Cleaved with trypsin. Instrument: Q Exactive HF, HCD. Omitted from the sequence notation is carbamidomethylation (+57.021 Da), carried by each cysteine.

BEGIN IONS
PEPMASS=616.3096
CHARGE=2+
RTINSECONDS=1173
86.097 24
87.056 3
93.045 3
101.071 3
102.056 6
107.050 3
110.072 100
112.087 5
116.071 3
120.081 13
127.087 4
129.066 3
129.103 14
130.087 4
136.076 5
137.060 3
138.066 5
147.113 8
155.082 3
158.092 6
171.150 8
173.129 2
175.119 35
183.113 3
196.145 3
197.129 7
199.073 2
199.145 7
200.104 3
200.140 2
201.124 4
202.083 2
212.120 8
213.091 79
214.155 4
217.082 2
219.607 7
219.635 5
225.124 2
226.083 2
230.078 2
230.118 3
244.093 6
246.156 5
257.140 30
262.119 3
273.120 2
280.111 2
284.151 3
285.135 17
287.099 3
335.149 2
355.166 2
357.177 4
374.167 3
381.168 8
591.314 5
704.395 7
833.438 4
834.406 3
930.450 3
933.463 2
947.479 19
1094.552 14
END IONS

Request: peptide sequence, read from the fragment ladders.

The 2+ precursor ion, m/z 616.3096, has neutral mass 1230.605 Da.

y series, read from the C-terminus, starting from water plus a proton (19.018):
y1 175.119: +156.101 = R
y? 591.314: +416.195 = an open gap
y? 704.395: +113.081 = L/I
y? 833.438: +129.043 = E
y? 947.479: +114.041 = N
y? 1094.552: +147.073 = F
Spacing between the final y ion and MH+: 137.06 = H

From these steps alone: HFNEL[416.195 Da]R. Any L could be I.

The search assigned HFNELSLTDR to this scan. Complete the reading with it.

416.195 = SLTD (calculated 416.191)
Calculated mass 1230.599 Da; observed 1230.605 Da.

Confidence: near certain
Annotated peaks:
mz,ion
175.12,y1+
591.31,y5+
704.40,y6+
833.44,y7+
947.48,y8+
1094.55,y9+
285.14,b2+
158.09,y1-NH3+
273.12,y2-NH3+
374.17,y3-NH3+
930.45,y8-NH3+
381.17,b3-H2O+
257.14,a2+
173.13,internal LS-CO
183.11,internal LS-H2O
199.07,internal TD-H2O
201.12,internal LS
217.08,internal TD
226.08,internal NE-H2O
244.09,internal NE
262.12,internal FN
357.18,internal NEL
86.10,imm. L/I
87.06,imm. N
102.06,imm. E
110.07,imm. H
112.09,imm. R-NH3
120.08,imm. F